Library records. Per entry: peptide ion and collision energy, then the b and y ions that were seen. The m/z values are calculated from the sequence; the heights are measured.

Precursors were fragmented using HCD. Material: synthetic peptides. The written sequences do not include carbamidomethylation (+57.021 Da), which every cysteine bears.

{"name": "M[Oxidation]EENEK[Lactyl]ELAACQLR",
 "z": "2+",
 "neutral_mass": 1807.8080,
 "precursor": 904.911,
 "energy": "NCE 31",
 "mz_array": [175.119, 277.085, 288.203, 406.128, 416.262, 520.171, 581.750, 617.269, 649.213, 817.855, 849.329, 978.372, 1091.456, 1160.609],
 "intensity_array": [100, 38, 34, 39, 29, 10, 2, 6, 20, 7, 3, 21, 2, 1],
 "ion": ["y1", "b2", "y2", "b3", "y3", "b4", "b9^2", "b10^2", "b5", "b13^2", "b6", "b7", "b8", "y9"]}

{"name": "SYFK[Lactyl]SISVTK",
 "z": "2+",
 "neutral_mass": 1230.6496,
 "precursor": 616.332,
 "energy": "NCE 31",
 "mz_array": [147.113, 248.160, 251.103, 343.163, 347.229, 398.171, 417.750, 434.261, 491.284, 492.755, 547.345, 572.816, 634.377, 834.493, 885.435, 981.562],
 "intensity_array": [85, 19, 100, 11, 7, 3, 2, 22, 24, 8, 12, 7, 79, 46, 3, 46],
 "ion": ["y1", "y2", "b2", "b5^2", "y3", "b3", "y7^2", "y4", "y8^2", "b8^2", "y5", "y9^2", "y6", "y7", "b7", "y8"]}

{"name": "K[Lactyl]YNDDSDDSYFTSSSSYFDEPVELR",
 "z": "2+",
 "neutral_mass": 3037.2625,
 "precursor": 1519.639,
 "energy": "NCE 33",
 "mz_array": [175.119, 288.203, 613.367, 742.409, 1515.696],
 "intensity_array": [31, 81, 100, 62, 30],
 "ion": ["y1", "y2", "y5", "y6", "y13"]}

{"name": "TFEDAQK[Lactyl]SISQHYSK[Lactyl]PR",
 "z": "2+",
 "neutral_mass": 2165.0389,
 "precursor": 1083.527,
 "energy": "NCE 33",
 "mz_array": [175.119, 249.123, 272.172, 472.288, 493.193, 559.320, 564.230, 692.289, 722.383, 859.442, 987.501, 1074.533, 1187.617, 1274.649, 1474.765, 1602.823],
 "intensity_array": [81, 52, 72, 19, 23, 50, 12, 17, 51, 51, 28, 100, 44, 83, 28, 12],
 "ion": ["y1", "b2", "y2", "y3", "b4", "y4", "b5", "b6", "y5", "y6", "y7", "y8", "y9", "y10", "y11", "y12"]}

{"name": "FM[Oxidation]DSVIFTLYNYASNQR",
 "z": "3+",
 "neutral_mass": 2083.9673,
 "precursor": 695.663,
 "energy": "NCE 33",
 "mz_array": [175.119, 295.111, 303.178, 410.138, 417.220, 497.170, 504.252, 575.290, 596.238, 709.323, 738.353, 852.396, 856.391, 957.439, 1015.459, 1070.523, 1128.543, 1229.591, 1233.586, 1347.629, 1376.659],
 "intensity_array": [13, 11, 7, 21, 15, 9, 59, 93, 24, 29, 65, 100, 9, 8, 86, 4, 15, 8, 1, 2, 2],
 "ion": ["y1", "b2", "y2", "b3", "y3", "b4", "y4", "y5", "b5", "b6", "y6", "y7", "b7", "b8", "y8", "b9", "y9", "y10", "b10", "b11", "y11"]}

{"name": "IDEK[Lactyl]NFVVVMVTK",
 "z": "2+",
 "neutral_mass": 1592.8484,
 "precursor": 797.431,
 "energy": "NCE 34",
 "mz_array": [147.113, 229.118, 248.160, 347.229, 358.161, 478.269, 558.277, 577.338, 618.855, 672.320, 676.406, 775.475, 819.388, 918.457, 922.543, 1017.525, 1036.586, 1236.702, 1365.745, 1480.772],
 "intensity_array": [33, 77, 92, 56, 22, 95, 17, 76, 5, 11, 88, 82, 14, 11, 59, 7, 100, 29, 12, 15],
 "ion": ["y1", "b2", "y2", "y3", "b3", "y4", "b4", "y5", "y10^2", "b5", "y6", "y7", "b6", "b7", "y8", "b8", "y9", "y10", "y11", "y12"]}

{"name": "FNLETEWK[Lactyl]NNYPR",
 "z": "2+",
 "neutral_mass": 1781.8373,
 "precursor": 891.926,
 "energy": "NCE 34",
 "mz_array": [175.119, 262.119, 272.172, 375.203, 435.235, 504.245, 549.278, 663.321, 734.336, 761.370, 863.437, 1049.516, 1178.559, 1279.607, 1408.649, 1521.733],
 "intensity_array": [23, 100, 44, 23, 16, 4, 13, 39, 2, 3, 49, 76, 43, 85, 52, 23],
 "ion": ["y1", "b2", "y2", "b3", "y3", "b4", "y4", "y5", "b6", "y11^2", "y6", "y7", "y8", "y9", "y10", "y11"]}

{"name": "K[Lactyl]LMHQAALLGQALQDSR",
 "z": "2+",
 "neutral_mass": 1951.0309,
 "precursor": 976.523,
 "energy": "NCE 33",
 "mz_array": [175.119, 262.151, 314.207, 377.178, 445.248, 505.237, 582.307, 618.321, 632.348, 667.866, 689.358, 710.365, 754.402, 781.403, 817.416, 819.923, 852.440, 874.438, 876.465, 965.524, 987.522, 1078.608, 1100.606, 1135.629, 1171.643, 1242.680, 1263.688, 1334.725, 1370.739, 1447.809, 1507.798, 1638.838, 1690.895],
 "intensity_array": [15, 90, 32, 9, 23, 10, 33, 11, 2, 2, 14, 34, 25, 26, 9, 4, 28, 75, 5, 25, 56, 15, 43, 4, 57, 100, 5, 5, 69, 5, 23, 14, 6],
 "ion": ["y1", "y2", "b2", "y3", "b3", "y4", "b4", "y5", "b11^2", "b12^2", "y6", "b5", "y14^2", "b6", "y7", "y15^2", "b7", "y8", "y16^2", "b8", "y9", "b9", "y10", "b10", "y11", "y12", "b11", "b12", "y13", "b13", "y14", "y15", "b15"]}

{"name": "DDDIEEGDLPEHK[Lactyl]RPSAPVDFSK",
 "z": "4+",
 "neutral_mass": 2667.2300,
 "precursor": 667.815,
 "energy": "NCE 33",
 "mz_array": [147.113, 231.061, 234.145, 346.088, 381.213, 459.172, 480.925, 496.240, 552.296, 556.290, 593.984, 632.327, 651.334, 652.354, 692.361, 694.348, 720.883, 737.362, 785.405, 833.931, 890.473, 947.483, 947.987, 976.497, 1041.019, 1105.540],
 "intensity_array": [16, 58, 21, 89, 26, 5, 4, 14, 3, 26, 19, 4, 17, 7, 12, 12, 14, 10, 5, 100, 24, 15, 6, 41, 12, 8],
 "ion": ["y1", "b2", "y2", "b3", "y3", "b4", "y12^3", "y4", "y10^2", "y14^3", "y15^3", "y16^3", "y17^3", "y11^2", "y6", "y18^3", "y12^2", "y19^3", "y13^2", "y14^2", "y15^2", "y9", "y16^2", "y17^2", "y18^2", "y19^2"]}

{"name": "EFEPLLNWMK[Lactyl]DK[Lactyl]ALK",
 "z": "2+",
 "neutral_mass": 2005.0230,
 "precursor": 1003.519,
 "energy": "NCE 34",
 "mz_array": [147.113, 260.197, 277.118, 331.234, 531.350, 646.377, 846.493, 977.534, 1163.613, 1277.656],
 "intensity_array": [100, 93, 49, 34, 67, 39, 63, 65, 72, 58],
 "ion": ["y1", "y2", "b2", "y3", "y4", "y5", "y6", "y7", "y8", "y9"]}

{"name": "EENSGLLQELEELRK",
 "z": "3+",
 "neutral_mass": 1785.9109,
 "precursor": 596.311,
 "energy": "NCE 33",
 "mz_array": [147.113, 259.092, 303.214, 394.237, 416.298, 545.341, 579.330, 664.383, 674.383, 707.899, 764.920, 787.467, 916.510, 1044.568, 1157.652],
 "intensity_array": [33, 26, 21, 22, 42, 50, 72, 26, 100, 26, 20, 77, 100, 76, 49],
 "ion": ["y1", "b2", "y2", "y6^2", "y3", "y4", "y9^2", "y11^2", "y5", "y12^2", "y13^2", "y6", "y7", "y8", "y9"]}

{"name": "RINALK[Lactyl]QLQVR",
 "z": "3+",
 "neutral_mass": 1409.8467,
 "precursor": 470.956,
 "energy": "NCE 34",
 "mz_array": [175.119, 274.187, 384.235, 402.246, 455.272, 515.330, 568.357, 643.389, 768.473, 843.505],
 "intensity_array": [100, 12, 13, 94, 39, 38, 35, 57, 10, 28],
 "ion": ["y1", "y2", "b3", "y3", "b4", "y4", "b5", "y5", "b6", "y6"]}

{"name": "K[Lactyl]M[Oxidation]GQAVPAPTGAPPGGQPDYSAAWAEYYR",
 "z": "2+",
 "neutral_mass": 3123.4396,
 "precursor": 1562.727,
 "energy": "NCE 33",
 "mz_array": [175.119, 338.182, 348.159, 501.246, 533.239, 604.276, 630.288, 701.325, 703.344, 871.434, 887.405, 964.434, 1029.479, 1116.511, 1127.514, 1197.593, 1211.559, 1279.574, 1491.654, 1830.808, 1927.861],
 "intensity_array": [19, 11, 53, 22, 50, 68, 31, 53, 70, 22, 36, 100, 13, 29, 35, 36, 14, 80, 75, 23, 89],
 "ion": ["y1", "y2", "b2", "y3", "b4", "b5", "y4", "y5", "b6", "b8", "y6", "y17^2", "y8", "y9", "y21^2", "b12", "y23^2", "y10", "y12", "y16", "y17"]}